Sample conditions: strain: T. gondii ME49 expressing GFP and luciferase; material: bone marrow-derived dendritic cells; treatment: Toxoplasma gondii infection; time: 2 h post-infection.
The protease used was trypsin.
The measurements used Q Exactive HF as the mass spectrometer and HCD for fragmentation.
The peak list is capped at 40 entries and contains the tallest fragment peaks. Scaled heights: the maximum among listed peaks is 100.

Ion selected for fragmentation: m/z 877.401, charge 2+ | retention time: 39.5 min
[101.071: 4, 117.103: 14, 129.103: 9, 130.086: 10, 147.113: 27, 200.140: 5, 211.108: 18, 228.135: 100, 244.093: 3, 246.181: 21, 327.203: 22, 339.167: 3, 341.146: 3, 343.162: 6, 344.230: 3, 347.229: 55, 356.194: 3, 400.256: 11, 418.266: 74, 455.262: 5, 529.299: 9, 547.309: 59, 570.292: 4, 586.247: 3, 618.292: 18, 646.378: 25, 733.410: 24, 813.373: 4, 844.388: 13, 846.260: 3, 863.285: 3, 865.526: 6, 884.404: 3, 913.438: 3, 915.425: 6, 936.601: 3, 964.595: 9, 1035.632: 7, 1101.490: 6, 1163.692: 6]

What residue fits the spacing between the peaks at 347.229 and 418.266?
With a residue mass of 71.037, alanine (A) matches the gap of 71.037.

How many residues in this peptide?
The peptide is 16 residues long.

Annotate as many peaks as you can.
147.11 -> y1, 246.18 -> y2, 347.23 -> y3, 418.27 -> y4, 547.31 -> y5, 646.38 -> y6, 733.41 -> y7, 884.40 -> y8, 228.14 -> b2, 327.20 -> b3, 455.26 -> b4, 570.29 -> b5, 813.37 -> b7, 129.10 -> y1-18, 130.09 -> y1-17, 400.26 -> y4-18, 529.30 -> y5-18, 211.11 -> b2-17, 200.14 -> a2, 244.09 -> internal QD, 343.16 -> internal VQD, 356.19 -> internal QVQ, 101.07 -> immonium Q

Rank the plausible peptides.
VQVQDNEGC(triox)SVEATVK
Confidence in the match: good
Also possible: none close